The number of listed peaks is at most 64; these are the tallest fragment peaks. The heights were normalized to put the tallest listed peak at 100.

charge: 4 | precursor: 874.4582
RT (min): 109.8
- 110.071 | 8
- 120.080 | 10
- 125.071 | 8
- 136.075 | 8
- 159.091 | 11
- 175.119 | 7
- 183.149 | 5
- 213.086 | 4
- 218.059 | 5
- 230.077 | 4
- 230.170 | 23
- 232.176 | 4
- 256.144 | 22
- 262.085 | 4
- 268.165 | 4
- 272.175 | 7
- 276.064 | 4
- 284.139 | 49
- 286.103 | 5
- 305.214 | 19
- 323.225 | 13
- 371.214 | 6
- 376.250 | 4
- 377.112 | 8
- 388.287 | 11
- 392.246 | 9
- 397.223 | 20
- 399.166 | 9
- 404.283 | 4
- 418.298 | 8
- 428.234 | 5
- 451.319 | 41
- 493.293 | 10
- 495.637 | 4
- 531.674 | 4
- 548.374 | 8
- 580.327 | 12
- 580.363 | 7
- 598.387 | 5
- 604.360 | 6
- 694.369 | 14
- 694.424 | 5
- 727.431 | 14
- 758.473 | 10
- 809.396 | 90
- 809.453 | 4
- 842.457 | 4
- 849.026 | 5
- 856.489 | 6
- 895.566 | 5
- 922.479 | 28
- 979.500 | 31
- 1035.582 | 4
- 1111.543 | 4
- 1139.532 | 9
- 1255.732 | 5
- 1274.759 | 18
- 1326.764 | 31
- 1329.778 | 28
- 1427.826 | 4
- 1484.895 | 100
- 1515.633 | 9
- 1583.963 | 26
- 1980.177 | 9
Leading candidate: (+304.21)-STSNDLGC(+57.02)TC(+57.02)DPWIVPIK(+304.21)DFEK(+304.21) 99%
PTMs: a TMTpro tag on the N-terminus, carbamidomethylation on C8, carbamidomethylation on C10, a TMTpro tag on K18 and a TMTpro tag on K22
Formula: C136[13C]21H247N31[15N]6O47S2
Cleavages seen: 18 of 21
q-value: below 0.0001
Source protein: Ectonucleotide pyrophosphatase/phosphodiesterase family member 1 (Enpp1, P06802)
Neutral mass: 3493.804 Da
Marked peaks:
  120.080 Imm-F
  159.091 Imm-W
  213.086 internal DP
  218.059 internal GC(+57.02)
  230.077 internal ND
  256.144 internal PW-CO
  262.085 internal C(+57.02)T
  276.064 internal C(+57.02)D
  284.139 internal PW
  305.214 cleaved tag
  377.112 internal TC(+57.02)D
  392.246 b1+
  397.223 internal PWI
  399.166 internal DPW
  451.319 y1+
  493.293 b2+
  495.637 y7+++
  580.327 b3+
  580.363 y2+
  694.369 b4+
  694.424 y6++
  727.431 y3+
  758.473 internal PIK(+304.21)D
  809.396 b5+
  842.457 y4+
  849.026 y9++
  922.479 b6+
  979.500 b7+
  1111.543 a8+
  1139.532 b8+
  1274.759 y5+
  1484.895 y7+
  1515.633 b11+
  1583.963 y8+
  1980.177 y11+

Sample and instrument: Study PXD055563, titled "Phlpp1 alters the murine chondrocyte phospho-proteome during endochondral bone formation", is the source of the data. The sample analysed here came from Mus musculus. Experimental condition: material: chondrocytes; extract: total protein (unenriched); fraction: 06. Enzyme used for proteolysis: trypsin. Spectra from Orbitrap Fusion Lumos.